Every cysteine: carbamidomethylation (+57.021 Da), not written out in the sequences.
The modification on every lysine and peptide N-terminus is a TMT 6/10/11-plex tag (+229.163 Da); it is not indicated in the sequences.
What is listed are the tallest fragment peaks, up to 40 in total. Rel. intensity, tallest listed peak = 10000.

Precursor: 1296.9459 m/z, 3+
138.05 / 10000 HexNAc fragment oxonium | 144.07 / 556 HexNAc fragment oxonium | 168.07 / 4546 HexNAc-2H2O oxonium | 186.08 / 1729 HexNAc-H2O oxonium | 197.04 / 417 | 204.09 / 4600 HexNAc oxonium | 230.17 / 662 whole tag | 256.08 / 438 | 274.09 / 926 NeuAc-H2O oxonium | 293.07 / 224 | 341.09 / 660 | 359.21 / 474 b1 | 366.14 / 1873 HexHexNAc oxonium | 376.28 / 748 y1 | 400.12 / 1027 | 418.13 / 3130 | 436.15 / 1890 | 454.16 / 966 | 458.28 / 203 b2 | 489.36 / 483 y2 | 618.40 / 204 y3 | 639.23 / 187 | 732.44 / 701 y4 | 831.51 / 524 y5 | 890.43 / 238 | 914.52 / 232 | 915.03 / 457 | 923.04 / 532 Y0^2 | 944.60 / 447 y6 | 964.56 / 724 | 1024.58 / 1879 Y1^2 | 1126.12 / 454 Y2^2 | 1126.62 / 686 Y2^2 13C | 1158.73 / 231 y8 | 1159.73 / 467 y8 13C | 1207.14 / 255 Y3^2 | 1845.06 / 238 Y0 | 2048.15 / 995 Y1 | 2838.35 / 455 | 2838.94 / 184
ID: EVN[Glycan:HexNAc4Hex4NeuAc2]DTLLVNELK with an M+1 precursor 0.90
Matched intensity: 75%; Cleavages seen: 9 of 11; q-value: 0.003; Protein's organism: Homo sapiens; Neutral mass: 3887.816 Da (M+1 peak); Residues the ladder does not order: N3-D4, T5-L6

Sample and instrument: Biological source: Homo sapiens. The sample: material: lung tissue; clinical group: never-smoker lung adenocarcinoma without EGFR or ALK alteration; extract: tryptic peptides, high-pH reversed-phase fraction, global proteome; fraction: 3. Digest: trypsin. MS2 spectra: HCD, acquired on Q Exactive.